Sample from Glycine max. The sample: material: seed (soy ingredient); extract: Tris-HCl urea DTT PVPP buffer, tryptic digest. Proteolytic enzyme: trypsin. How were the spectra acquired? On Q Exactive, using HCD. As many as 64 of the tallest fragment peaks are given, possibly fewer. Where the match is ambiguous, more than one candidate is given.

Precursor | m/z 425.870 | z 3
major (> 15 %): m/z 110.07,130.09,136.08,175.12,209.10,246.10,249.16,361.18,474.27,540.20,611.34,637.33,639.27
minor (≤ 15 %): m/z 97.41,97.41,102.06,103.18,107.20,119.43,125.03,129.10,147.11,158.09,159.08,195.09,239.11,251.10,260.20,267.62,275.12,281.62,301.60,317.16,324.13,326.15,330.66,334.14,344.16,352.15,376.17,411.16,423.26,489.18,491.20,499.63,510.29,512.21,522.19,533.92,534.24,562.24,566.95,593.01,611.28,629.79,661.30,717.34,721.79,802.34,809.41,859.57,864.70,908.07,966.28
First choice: HASDEVYLGER
Posterior probability: 0.99
Calculated mass: 1274.5891 Da
Explained intensity: 58%
Precursor neutral mass: 1274.588 Da
Residues whose order the peaks leave open: H1-A2, S3-D4, G9-E10
Assigned peaks:
102.06	imm E
110.07	imm H
136.08	imm Y
158.09	y1-17
159.08	int(AS)
175.12	y1
209.10	b2
344.16	y3-17
361.18	y3
411.16	b4
474.27	y4
512.21	a5
522.19	b5-18
540.20	b5
611.28	a6
637.33	y5
639.27	b6
802.34	b7